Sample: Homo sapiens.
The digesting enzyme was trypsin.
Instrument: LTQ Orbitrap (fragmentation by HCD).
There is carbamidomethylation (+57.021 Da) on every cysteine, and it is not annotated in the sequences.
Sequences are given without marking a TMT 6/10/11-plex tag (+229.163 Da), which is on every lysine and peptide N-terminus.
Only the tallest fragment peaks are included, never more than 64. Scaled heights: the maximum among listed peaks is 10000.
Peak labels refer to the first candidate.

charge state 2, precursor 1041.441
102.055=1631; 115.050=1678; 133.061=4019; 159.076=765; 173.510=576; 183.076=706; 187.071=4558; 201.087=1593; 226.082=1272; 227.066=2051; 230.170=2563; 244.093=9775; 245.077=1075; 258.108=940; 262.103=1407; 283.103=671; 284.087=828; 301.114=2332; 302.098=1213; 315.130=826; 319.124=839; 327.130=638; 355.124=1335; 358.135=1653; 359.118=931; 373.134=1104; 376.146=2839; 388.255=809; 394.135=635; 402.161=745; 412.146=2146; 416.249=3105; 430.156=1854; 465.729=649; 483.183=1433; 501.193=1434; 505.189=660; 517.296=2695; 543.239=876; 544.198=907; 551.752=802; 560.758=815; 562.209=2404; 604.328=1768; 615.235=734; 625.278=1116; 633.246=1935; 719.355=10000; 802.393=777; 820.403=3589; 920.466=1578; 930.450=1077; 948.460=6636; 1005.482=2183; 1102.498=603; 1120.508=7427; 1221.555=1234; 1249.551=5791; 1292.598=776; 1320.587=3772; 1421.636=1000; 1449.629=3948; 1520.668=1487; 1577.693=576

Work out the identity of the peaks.
102.06 imm. E | 115.05 y1-H2O | 133.06 y1 | 159.08 int GE-CO | 183.08 int EA-H2O | 187.07 int GE | 201.09 int EA | 230.17 cleaved tag | 244.09 y2-H2O | 245.08 y2-NH3 | 258.11 int EAG | 262.10 y2 | 301.11 y3-H2O | 302.10 y3-NH3 | 315.13 int AGEG | 319.12 y3 | 358.14 y4-H2O | 359.12 y4-NH3 | 373.13 int GDEA | 376.15 y4 | 388.26 a1 | 402.16 int DTQG | 416.25 b1 | 430.16 int QGDE | 505.19 y5 | 517.30 b2 | 544.20 y6-H2O | 562.21 y6 | 604.33 b3 | 615.24 y7-H2O | 633.25 y7 | 719.36 b4 | 802.39 b5-H2O | 820.40 b5 | 920.47 a6 | 930.45 b6-H2O | 948.46 b6 | 1005.48 b7 | 1102.50 b8-H2O | 1120.51 b8 | 1221.56 a9 | 1249.55 b9 | 1292.60 a10 | 1320.59 b10 | 1421.64 a11 | 1449.63 b11 | 1520.67 b12 | 1577.69 b13

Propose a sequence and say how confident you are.
WTSDTQGDEAEAGEGGEN
Probability correct: 99%

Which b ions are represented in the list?
b1, b2, b3, b4, b5, b6, b7, b8, b9, b10, b11, b12 and b13.

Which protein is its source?
14-3-3 protein zeta/delta (YWHAZ, P63104), residues 228 to 245.

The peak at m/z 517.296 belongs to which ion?
The m/z 517.296 peak is b2, meaning the first 2 residues (WT), charge 1+.

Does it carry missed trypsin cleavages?
No, none.